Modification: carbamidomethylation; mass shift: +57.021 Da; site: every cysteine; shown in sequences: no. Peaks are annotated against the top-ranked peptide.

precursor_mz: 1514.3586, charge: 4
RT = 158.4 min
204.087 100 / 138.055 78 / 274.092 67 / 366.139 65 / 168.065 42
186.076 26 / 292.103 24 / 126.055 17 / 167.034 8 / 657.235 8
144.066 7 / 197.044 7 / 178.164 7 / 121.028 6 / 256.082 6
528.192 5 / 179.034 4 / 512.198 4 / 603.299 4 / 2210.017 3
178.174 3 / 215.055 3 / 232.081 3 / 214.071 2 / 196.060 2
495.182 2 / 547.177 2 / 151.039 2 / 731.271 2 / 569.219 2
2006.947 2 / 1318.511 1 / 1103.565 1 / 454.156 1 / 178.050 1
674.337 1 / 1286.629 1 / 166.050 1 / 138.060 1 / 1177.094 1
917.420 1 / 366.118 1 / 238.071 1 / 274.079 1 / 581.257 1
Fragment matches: no assignments
Likeliest peptide: no reliable match
Neutral mass: 6053.405 Da

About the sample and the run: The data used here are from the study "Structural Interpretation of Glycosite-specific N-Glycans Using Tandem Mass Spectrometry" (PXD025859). Conditions of this sample: organism: Mus musculus; material: brain; treatment: untreated; extract: C18 desalting, MAX then HILIC glycopeptide enrichment. Digestion was done with trypsin. Fragmentation was carried out by HCD, with Orbitrap Fusion Lumos as the instrument.